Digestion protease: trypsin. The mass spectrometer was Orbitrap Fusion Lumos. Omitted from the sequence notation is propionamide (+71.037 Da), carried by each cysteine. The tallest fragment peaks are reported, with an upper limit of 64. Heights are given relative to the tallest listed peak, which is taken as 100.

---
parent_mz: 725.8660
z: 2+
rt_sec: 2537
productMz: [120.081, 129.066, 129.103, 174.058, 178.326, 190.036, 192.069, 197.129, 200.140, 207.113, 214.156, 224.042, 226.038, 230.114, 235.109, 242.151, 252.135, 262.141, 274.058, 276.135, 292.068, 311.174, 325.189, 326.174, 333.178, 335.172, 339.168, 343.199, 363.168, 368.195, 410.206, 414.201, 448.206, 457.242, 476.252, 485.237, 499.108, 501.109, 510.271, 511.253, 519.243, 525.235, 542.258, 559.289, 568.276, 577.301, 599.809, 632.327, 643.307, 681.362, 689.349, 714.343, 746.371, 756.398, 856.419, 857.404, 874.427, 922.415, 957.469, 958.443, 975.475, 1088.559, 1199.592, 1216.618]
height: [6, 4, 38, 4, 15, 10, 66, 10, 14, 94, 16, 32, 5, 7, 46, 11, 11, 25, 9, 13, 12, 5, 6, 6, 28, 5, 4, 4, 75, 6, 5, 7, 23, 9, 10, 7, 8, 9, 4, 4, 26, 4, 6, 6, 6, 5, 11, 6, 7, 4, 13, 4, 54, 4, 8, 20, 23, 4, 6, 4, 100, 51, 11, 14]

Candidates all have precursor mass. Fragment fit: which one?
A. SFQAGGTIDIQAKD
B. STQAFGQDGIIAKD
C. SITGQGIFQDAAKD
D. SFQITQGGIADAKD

D
Matched b and y ions by option: 7 for A, 2 for B, 3 for C and 15 for D.

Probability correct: 99%
What each peak is:
120.081 → imm. F
200.140 → int AK
207.113 → a2
214.156 → int QI-CO
230.114 → int TQ
235.109 → b2
242.151 → int QI
262.141 → y2
276.135 → int FQ
325.189 → int QIT-H2O
333.178 → y3
335.172 → a3
343.199 → int QIT
363.168 → b3
448.206 → y4
476.252 → b4
519.243 → y5
559.289 → b5-H2O
577.301 → b5
599.809 → y12-H2O++
632.327 → y6
689.349 → y7
746.371 → y8
856.419 → y9-H2O
857.404 → y9-NH3
874.427 → y9
957.469 → y10-H2O
958.443 → y10-NH3
975.475 → y10
1088.559 → y11
1199.592 → y12-NH3
1216.618 → y12